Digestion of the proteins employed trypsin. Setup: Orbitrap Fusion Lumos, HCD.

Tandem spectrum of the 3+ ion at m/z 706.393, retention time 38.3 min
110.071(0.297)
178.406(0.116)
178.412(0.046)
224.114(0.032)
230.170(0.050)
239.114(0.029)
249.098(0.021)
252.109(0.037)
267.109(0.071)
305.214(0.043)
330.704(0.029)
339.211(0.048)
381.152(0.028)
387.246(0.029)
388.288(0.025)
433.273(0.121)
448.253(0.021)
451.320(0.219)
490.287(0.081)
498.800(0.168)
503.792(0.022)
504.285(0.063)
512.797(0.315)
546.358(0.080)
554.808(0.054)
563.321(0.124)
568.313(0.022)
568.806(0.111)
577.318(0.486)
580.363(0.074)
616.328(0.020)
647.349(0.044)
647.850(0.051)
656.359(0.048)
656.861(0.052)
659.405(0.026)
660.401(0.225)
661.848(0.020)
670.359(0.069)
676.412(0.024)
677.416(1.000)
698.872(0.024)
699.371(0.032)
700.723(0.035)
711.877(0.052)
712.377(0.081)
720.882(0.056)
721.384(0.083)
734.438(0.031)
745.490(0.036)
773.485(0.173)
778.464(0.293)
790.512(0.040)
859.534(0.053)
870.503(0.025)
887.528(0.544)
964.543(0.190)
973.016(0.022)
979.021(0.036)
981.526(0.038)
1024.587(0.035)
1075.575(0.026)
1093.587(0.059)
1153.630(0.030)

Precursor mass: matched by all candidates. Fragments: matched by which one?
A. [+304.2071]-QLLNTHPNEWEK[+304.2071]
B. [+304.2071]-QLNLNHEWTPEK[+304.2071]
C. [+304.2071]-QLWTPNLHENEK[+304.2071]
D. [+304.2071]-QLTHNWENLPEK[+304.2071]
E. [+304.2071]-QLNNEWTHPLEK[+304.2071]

(B)
Ion matches (b and y): 6 for A, 18 for B, 5 for C, 8 for D and 6 for E.

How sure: 99%
Identified fragments:
110.07: imm. H
224.11: internal NH-CO
239.11: internal HE-CO
249.10: internal HE-H2O
252.11: internal NH
267.11: internal HE
305.21: cleaved tag
339.21: y3^2
381.15: internal NHE
433.27: b1
451.32: y1
503.79: b6-H2O^2
504.29: b6-NH3^2
512.80: b6^2
546.36: b2
568.31: b7-H2O^2
568.81: b7-NH3^2
577.32: b7^2
580.36: y2
659.41: y3-H2O
660.40: b3
661.85: b8-NH3^2
670.36: b8^2
677.42: y3
700.72: precursor-NH3^3
711.88: b9-H2O^2
712.38: b9-H2O^2+i
720.88: b9^2
721.38: b9^2+i
745.49: a4
773.49: b4
778.46: y4
859.53: a5
870.50: b5-NH3
887.53: b5
964.54: y5
1024.59: b6
1075.58: y6-H2O
1093.59: y6
1153.63: b7